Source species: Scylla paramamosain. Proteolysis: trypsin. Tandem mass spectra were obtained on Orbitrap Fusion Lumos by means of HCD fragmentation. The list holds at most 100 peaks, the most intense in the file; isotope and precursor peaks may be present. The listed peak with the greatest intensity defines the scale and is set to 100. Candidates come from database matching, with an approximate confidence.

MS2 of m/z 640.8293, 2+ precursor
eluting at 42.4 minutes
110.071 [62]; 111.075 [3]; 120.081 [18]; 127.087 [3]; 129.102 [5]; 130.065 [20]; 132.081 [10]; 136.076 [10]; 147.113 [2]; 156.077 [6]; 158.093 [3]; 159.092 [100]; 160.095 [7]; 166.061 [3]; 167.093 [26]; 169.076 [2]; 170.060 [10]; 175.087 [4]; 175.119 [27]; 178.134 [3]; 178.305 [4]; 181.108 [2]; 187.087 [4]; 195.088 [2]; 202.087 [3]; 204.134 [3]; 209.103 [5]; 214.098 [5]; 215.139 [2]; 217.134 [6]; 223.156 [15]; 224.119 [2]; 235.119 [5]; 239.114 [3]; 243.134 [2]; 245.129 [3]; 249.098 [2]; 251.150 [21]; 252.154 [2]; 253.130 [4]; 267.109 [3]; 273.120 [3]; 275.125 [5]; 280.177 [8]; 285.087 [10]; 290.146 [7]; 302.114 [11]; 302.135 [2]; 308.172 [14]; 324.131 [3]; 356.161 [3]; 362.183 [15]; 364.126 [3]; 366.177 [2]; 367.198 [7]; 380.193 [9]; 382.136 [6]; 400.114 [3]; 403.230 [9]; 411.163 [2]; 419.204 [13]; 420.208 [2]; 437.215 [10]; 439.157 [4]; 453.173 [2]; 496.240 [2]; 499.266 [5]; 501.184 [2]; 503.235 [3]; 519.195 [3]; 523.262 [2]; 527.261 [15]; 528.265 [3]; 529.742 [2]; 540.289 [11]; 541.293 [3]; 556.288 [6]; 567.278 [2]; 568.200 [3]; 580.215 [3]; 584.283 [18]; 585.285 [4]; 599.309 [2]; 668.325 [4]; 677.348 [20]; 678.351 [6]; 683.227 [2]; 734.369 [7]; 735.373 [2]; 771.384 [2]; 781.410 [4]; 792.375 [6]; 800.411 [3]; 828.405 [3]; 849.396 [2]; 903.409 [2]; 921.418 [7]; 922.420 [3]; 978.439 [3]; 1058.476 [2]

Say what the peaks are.
m/z 129.102: y1-18
m/z 136.076: imm. Y
m/z 147.113: y1
m/z 159.092: imm. W
m/z 160.095: imm. W+i
m/z 204.134: y2
m/z 302.114: b2
m/z 302.135: internal-TAE
m/z 367.198: y3
m/z 496.240: y4
m/z 567.278: y5
m/z 668.325: y6
m/z 781.410: y7

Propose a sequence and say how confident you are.
WDVVLTAEYGK
Posterior probability: 99%

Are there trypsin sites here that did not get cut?
No missed sites.

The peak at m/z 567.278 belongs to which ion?
Ion y5 is the peak at m/z 567.278: the last 5 residues (AEYGK), charge 1+.

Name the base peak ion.
m/z 159.092, ion imm. W, the immonium ion of tryptophan.

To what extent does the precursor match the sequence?
We calculate m/z 640.8297, so the error is -0.6 ppm.